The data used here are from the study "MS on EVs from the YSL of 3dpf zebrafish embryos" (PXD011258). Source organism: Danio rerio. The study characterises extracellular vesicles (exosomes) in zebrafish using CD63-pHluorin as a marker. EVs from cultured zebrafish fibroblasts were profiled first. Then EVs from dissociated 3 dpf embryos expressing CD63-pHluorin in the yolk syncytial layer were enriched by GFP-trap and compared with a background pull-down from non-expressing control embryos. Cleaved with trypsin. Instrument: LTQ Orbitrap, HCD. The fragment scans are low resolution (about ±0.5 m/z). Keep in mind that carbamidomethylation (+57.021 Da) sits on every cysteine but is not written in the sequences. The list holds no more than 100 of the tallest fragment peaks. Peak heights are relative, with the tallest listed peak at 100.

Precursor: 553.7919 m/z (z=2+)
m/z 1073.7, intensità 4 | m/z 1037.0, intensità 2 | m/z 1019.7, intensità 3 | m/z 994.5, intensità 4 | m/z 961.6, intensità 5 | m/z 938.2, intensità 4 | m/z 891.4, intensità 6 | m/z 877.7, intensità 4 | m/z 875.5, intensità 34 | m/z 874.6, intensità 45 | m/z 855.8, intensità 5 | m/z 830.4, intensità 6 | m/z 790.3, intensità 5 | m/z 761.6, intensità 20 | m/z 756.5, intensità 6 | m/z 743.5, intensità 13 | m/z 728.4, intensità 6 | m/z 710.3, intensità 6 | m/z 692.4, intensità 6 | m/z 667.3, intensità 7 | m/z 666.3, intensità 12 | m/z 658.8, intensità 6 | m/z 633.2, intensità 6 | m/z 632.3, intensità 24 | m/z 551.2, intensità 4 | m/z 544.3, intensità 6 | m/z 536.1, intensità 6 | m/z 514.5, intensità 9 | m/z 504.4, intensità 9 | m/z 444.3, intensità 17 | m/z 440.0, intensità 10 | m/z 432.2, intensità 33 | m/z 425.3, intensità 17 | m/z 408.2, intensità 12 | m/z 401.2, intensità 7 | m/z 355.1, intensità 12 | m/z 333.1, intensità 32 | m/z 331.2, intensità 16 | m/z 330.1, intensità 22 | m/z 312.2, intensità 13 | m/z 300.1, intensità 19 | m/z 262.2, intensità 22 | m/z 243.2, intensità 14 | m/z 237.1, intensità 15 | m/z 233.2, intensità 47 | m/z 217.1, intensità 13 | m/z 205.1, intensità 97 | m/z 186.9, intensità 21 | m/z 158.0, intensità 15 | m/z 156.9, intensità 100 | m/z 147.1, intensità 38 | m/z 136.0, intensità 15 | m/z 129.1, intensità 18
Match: TMLESLVADK - firm
Mods: none; Formula: C47H83N11O17S; Calculated monoisotopic mass: 1105.5689 Da; Error: +0.3 ppm; Explained intensity: 45%; Cleavages seen: 7 of 9; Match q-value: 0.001; Protein match: Cytoplasmic FMR1-interacting protein 1 homolog (cyfip1, Q90YM8); Location: 564-573; Taxon: Danio rerio; Neutral mass: 1105.569 Da; Order taken from the database: T1-M2, S5-L6
Marked peaks: 205.1 -> a2 | 233.2 -> b2 | 874.6 -> y8 | 147.1 -> y1 | 432.2 -> y4 | 333.1 -> y3 | 632.3 -> y6 | 262.2 -> y2 | 761.6 -> y7 | 129.1 -> y1-H2O | 743.5 -> y7-H2O | 544.3 -> b5-H2O | 756.5 -> b7-H2O | 633.2 -> y6 M+1